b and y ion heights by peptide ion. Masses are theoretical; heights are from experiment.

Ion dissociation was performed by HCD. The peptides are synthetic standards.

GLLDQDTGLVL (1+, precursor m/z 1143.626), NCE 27
picco 171.113 int. 8 b2 | picco 231.170 int. 3 y2 | picco 284.197 int. 13 b3 | picco 399.224 int. 20 b4 | picco 502.324 int. 3 y5 | picco 527.282 int. 17 b5 | picco 617.350 int. 2 y6 | picco 642.309 int. 29 b6 |
picco 743.357 int. 39 b7 | picco 745.409 int. 5 y7 | picco 800.378 int. 59 b8 | picco 860.436 int. 3 y8 | picco 913.463 int. 100 b9 | picco 973.520 int. 2 y9 | picco 1012.531 int. 73 b10

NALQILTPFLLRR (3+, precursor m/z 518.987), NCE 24
picco 186.087 int. 19 b2 | picco 299.171 int. 19 b3 | picco 401.258 int. 2 y6^2+ | picco 427.230 int. 3 b4 | picco 451.782 int. 6 y7^2+ | picco 508.324 int. 27 y8^2+ | picco 540.314 int. 2 b5 | picco 564.866 int. 47 y9^2+ |
picco 628.896 int. 100 y10^2+ | picco 685.438 int. 84 y11^2+ | picco 720.956 int. 7 y12^2+

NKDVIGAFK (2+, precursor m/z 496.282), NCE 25
picco 147.113 int. 12 y1 | picco 243.145 int. 12 b2 | picco 294.181 int. 12 y2 | picco 358.172 int. 12 b3 | picco 422.240 int. 19 y4 | picco 439.261 int. 31 y8^2+ | picco 457.241 int. 6 b4 | picco 535.324 int. 19 y5 |
picco 634.392 int. 25 y6 | picco 749.419 int. 100 y7 | picco 845.452 int. 6 b8

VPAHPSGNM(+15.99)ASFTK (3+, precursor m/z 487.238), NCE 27
picco 147.113 int. 3 y1 | picco 197.128 int. 2 b2 | picco 248.160 int. 4 y2 | picco 350.670 int. 3 y6^2+ | picco 380.690 int. 2 b8^2+ | picco 395.229 int. 3 y3 | picco 405.224 int. 4 b4 | picco 454.208 int. 40 b9^2+ |
picco 482.261 int. 11 y4 | picco 528.245 int. 15 y10^2+ | picco 553.298 int. 15 y5 | picco 596.774 int. 11 y11^2+ | picco 632.293 int. 9 y12^2+ | picco 646.331 int. 1 b7 | picco 680.819 int. 100 y13^2+ | picco 700.333 int. 3 y6 |
picco 760.374 int. 5 b8 | picco 871.398 int. 2 y8 | picco 958.430 int. 2 y9 | picco 1055.483 int. 21 y10

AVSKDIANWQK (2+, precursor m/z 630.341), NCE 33
picco 147.113 int. 44 y1 | picco 171.113 int. 47 b2 | picco 258.145 int. 47 b3 | picco 275.171 int. 21 y2 | picco 461.251 int. 27 y3 | picco 493.259 int. 9 b9^2+ | picco 501.267 int. 19 b5 | picco 501.772 int. 25 y8^2+ |
picco 545.288 int. 45 y9^2+ | picco 575.294 int. 34 y4 | picco 594.822 int. 13 y10^2+ | picco 614.351 int. 11 b6 | picco 646.331 int. 43 y5 | picco 685.388 int. 12 b7 | picco 759.415 int. 36 y6 | picco 799.431 int. 23 b8 |
picco 874.442 int. 100 y7 | picco 985.510 int. 17 b9 | picco 1002.537 int. 18 y8 | picco 1089.569 int. 59 y9

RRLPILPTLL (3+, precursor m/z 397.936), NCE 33
picco 132.102 int. 66 y1 | picco 213.650 int. 1 b3^2+ | picco 245.186 int. 9 y2 | picco 262.177 int. 3 b4^2+ | picco 313.210 int. 3 b2 | picco 318.719 int. 28 b5^2+ | picco 375.261 int. 97 b6^2+ | picco 423.787 int. 52 b7^2+ |
picco 426.294 int. 3 b3 | picco 474.311 int. 100 b8^2+ | picco 530.853 int. 10 b9^2+ | picco 636.430 int. 9 b5 | picco 749.514 int. 19 b6 | picco 947.615 int. 3 b8

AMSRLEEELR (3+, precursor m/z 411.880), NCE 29
picco 175.119 int. 9 y1 | picco 203.085 int. 3 b2 | picco 288.203 int. 18 y2 | picco 417.246 int. 4 y3 | picco 472.762 int. 1 y7^2+ | picco 516.278 int. 100 y8^2+ | picco 546.288 int. 6 y4 | picco 581.798 int. 45 y9^2+ |
picco 675.331 int. 3 y5 | picco 788.415 int. 5 y6

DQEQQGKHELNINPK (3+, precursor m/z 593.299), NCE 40
picco 147.113 int. 35 y1 | picco 244.093 int. 47 b2 | picco 244.166 int. 100 y2 | picco 358.208 int. 20 y3 | picco 373.135 int. 8 b3 | picco 471.293 int. 5 y4 | picco 482.764 int. 14 y8^2+ | picco 575.322 int. 7 y10^2+ |
picco 585.336 int. 9 y5 | picco 698.420 int. 13 y6 | picco 767.902 int. 5 y13^2+ | picco 827.462 int. 14 y7 | picco 964.521 int. 9 y8 | picco 1149.637 int. 4 y10

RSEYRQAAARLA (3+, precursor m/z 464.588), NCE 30
picco 203.139 int. 7 y2 | picco 346.677 int. 38 b5^2+ | picco 373.183 int. 64 b3 | picco 410.707 int. 5 b6^2+ | picco 430.277 int. 12 y4 | picco 446.225 int. 8 b7^2+ | picco 481.744 int. 13 b8^2+ | picco 501.314 int. 25 y5 |
picco 510.291 int. 100 y9^2+ | picco 517.262 int. 12 b9^2+ | picco 536.246 int. 5 b4 | picco 572.352 int. 22 y6 | picco 574.812 int. 7 y10^2+ | picco 618.328 int. 37 y11^2+ | picco 700.410 int. 20 y7

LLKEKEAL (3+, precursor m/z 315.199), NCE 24
picco 132.102 int. 20 y1 | picco 203.139 int. 5 y2 | picco 227.175 int. 6 b2 | picco 359.211 int. 36 y6^2+ | picco 371.229 int. 6 b6^2+ | picco 406.747 int. 23 b7^2+ | picco 415.753 int. 100 y7^2+ | picco 460.277 int. 6 y4 |
picco 589.319 int. 35 y5 | picco 717.414 int. 18 y6